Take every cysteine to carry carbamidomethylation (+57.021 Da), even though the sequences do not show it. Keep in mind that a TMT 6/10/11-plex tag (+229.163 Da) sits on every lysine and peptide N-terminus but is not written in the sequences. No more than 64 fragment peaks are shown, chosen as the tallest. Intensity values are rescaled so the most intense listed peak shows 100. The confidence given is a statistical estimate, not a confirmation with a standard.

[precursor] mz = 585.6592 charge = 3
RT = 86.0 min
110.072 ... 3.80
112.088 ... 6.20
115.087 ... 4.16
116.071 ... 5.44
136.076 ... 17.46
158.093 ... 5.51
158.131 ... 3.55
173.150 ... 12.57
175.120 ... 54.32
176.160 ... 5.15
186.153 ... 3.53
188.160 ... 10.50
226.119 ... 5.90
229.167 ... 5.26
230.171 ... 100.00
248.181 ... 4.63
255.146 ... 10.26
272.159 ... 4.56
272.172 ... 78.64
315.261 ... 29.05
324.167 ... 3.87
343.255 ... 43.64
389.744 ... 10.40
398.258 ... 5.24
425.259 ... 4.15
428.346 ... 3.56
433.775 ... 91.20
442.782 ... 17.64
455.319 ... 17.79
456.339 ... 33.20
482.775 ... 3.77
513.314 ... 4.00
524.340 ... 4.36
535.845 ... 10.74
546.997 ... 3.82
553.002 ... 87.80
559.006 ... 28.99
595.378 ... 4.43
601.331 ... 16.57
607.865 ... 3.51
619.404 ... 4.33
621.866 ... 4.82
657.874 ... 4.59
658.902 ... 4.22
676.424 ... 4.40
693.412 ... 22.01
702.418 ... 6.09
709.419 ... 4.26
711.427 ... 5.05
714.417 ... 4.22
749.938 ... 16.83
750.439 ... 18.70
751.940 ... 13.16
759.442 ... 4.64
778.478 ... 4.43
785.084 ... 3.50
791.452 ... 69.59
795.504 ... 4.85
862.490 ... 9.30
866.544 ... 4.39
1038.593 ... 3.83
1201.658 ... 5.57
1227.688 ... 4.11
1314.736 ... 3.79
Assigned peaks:
y(1) +R: 175.120
y(2) +P: 272.172
b(1) +L: 343.255
b(2) +L: 456.339
b(3) +Y: 619.404
b(4) +G: 676.424
b(5) +D: 791.452
b(6) +A: 862.490
b(8)²⁺ +PK: 658.902
y(1)-NH3: 158.093
y(2)-NH3: 255.146
y(5)-H3PO4: 795.504
y(5)-H3PO4²⁺: 398.258
y(6)-H3PO4: 866.544
y(6)-H3PO4²⁺: 433.775
y(8)-H3PO4: 1038.593
y(9)-H3PO4: 1201.658
y(9)-H3PO4²⁺: 601.331
y(10)-H3PO4: 1314.736
y(10)-H3PO4²⁺: 657.874
b(9)-H3PO4²⁺: 693.412
a(1): 315.261
a(2): 428.346
prec-H3PO4³⁺: 553.002
internal PK: 455.319
imm R-NH3: 112.088
imm Y: 136.076
cleaved tag: 230.171
Proposed peptide: LLYGDAPKS[+79.9663]PR [99%]
PTMs: phosphorylation on S9
Molecular formula: C71[13C]8H130N17[15N]2O23P
Intensity explained: 74%
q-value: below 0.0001
Protein's organism: Mus musculus

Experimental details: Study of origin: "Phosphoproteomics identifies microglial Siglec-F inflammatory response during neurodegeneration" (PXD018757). Taxonomy: Mus musculus. Sample conditions: method: TMT labelled, phosphopeptide enrichment, LC-MS/MS. The sample was digested using trypsin. Frag. method: HCD.